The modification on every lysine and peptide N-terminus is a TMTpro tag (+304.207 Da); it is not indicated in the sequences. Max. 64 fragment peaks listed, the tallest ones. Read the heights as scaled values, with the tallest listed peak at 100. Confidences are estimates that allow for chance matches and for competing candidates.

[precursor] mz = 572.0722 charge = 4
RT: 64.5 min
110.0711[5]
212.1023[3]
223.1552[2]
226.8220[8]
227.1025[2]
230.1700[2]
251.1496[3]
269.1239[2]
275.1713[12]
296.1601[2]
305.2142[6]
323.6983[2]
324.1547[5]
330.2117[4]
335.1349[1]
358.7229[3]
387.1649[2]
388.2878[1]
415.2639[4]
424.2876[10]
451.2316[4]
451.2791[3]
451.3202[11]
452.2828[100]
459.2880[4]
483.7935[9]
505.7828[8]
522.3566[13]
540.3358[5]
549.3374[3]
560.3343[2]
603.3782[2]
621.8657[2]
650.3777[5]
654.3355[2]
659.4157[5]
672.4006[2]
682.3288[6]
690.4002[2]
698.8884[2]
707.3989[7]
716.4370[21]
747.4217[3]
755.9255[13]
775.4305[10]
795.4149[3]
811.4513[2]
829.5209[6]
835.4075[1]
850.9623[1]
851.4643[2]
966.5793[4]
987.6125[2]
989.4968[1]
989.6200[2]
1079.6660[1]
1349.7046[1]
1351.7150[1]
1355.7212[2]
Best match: FPPEPNGYLHLGHAK (about even, 50%); else FPPEPNGYLHIGHAK (about even, 50%)
Interpreted peaks for the leading candidate:
ion	m/z
y1+	451.3202
y2+	522.3566
y3+	659.4157
y3++	330.2117
y4+	716.4370
y4++	358.7229
y5+	829.5209
y5++	415.2639
y6+	966.5793
y6++	483.7935
y7+	1079.6660
y7++	540.3358
y8++	621.8657
y9++	650.3777
y10++	707.3989
y11++	755.9255
b1+	452.2828
b2+	549.3374
b4+	775.4305
y10-NH3++	698.8884
a1+	424.2876
internal-PN	212.1023
internal-LH-CO	223.1552
internal-PE	227.1025
internal-LH	251.1496
internal-PNG	269.1239
internal-PPE	324.1547
internal-NGY	335.1349
internal-PNGYLH	682.3288
imm H	110.0711
intact tag	305.2142

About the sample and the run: The biological source of the sample is Bdellovibrio bacteriovorus HD100. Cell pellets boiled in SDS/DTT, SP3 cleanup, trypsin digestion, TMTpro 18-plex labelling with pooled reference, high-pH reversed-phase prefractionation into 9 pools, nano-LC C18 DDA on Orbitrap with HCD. Recorded for this sample: strain: HD100 and K-12 MG1655; material: cell pellet; genotype: wild type; medium: Ca/HEPES buffer. Cleaved with trypsin. Instrument for these spectra: Orbitrap Fusion Lumos.